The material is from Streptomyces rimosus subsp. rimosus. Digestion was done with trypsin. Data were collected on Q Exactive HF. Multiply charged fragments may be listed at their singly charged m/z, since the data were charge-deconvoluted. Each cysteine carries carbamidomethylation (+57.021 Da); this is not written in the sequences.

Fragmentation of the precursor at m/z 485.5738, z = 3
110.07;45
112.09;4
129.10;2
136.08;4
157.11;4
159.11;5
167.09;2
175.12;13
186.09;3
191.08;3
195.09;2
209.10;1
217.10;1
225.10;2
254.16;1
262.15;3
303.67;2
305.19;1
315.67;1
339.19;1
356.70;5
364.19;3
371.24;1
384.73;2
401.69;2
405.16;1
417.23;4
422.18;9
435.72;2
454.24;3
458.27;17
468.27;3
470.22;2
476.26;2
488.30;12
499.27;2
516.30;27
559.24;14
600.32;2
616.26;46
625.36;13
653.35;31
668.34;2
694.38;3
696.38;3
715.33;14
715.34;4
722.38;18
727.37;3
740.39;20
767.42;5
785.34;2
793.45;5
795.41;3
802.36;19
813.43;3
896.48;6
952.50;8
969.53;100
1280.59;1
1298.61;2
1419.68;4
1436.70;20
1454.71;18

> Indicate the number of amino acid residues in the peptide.
Residues: 12.

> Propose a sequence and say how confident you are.
RPYVHSVGHCSR (very high)

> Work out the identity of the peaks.
- y1, 175.12
- y2, 262.15
- y3, 422.18
- y4, 559.24
- y5, 616.26
- y6, 715.33
- y7, 802.36
- y7^2+, 401.69
- y8^2+, 470.22
- y11, 1298.61
- b2, 254.16
- b3, 417.23
- b4, 516.30
- b5, 653.35
- b6, 740.39
- b8, 896.48
- b11, 1280.59
- y1-H2O, 157.11
- y3-NH3, 405.16
- y7-NH3, 785.34
- b4-NH3, 499.27
- b6-H2O, 722.38
- a4, 488.30
- a5, 625.36
- precursor, 1454.71
- internal GH-CO, 167.09
- internal GH, 195.09
- internal HS, 225.10
- imm H, 110.07
- imm R-NH3, 112.09
- imm Y, 136.08